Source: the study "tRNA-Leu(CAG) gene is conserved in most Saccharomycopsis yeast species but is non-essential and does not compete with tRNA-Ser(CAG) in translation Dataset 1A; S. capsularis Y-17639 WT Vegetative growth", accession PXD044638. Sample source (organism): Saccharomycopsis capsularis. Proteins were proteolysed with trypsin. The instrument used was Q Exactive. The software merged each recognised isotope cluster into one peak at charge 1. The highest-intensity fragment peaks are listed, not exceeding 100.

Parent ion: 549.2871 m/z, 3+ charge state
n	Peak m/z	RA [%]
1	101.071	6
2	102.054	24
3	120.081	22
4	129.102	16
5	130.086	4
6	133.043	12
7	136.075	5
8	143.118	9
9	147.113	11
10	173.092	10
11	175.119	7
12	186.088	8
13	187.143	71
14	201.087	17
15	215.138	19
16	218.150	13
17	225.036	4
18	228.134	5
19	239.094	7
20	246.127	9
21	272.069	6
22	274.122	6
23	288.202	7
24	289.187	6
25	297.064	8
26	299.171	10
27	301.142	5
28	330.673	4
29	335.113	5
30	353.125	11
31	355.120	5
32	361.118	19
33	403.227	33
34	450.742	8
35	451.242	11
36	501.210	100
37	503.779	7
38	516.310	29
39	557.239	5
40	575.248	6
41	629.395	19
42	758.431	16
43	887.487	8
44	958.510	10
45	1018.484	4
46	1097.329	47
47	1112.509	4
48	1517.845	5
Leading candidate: TIAEC[Carbamidomethyl]LAEELINAAK
Assignment confidence: firm
Molecular formula: C70H120N18O25S
Mass error: +0.1 ppm
Explained intensity: 49%
Bond coverage: 11 of 14
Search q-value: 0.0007
Protein match: Ribosomal 40S subunit protein S5 (DASC09_014250, A0AAV5QI87)
Protein positions: 196-210
Stretches of unproven order: T1-I2, A3-C5
Fragment assignments: 102.054 -> imm E, 129.102 -> y1-H2O+, 130.086 -> y1-NH3+, 133.043 -> imm C(cam), 147.113 -> y1+, 187.143 -> a2+, 215.138 -> b2+, 218.150 -> y2+, 289.187 -> y3+, 299.171 -> int(INA), 361.118 -> int(AEC[Carbamidomethyl]), 403.227 -> y4+, 516.310 -> y5+, 557.239 -> b5-H2O+, 575.248 -> b5+, 629.395 -> y6+, 758.431 -> y7+, 887.487 -> y8+, 958.510 -> y9+, 1112.509 -> b10-H2O+